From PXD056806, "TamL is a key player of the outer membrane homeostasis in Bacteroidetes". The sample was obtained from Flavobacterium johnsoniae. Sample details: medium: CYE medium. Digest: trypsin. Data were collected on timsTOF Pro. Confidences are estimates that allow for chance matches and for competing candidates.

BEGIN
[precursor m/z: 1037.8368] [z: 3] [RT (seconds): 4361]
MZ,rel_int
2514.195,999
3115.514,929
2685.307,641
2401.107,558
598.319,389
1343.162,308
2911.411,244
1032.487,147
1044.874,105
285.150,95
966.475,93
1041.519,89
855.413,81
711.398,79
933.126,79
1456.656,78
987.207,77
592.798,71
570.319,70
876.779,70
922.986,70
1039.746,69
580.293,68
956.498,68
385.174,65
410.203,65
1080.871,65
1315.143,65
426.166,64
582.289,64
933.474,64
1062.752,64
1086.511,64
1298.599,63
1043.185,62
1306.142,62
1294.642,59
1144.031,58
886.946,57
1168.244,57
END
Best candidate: AENLGILDNNTADDAVTTVKGNPYTYWR, probability 0.80
Labelled peaks: y22 (2514.195), y21 (2401.107), b6 (598.319), y26 (2911.411), b7 (711.398), y25 3+ (933.126), b14 (1456.656), y9 2+ (592.798), b4-H2O (410.203), y19 2+ (1086.511), b25 2+ (1294.642)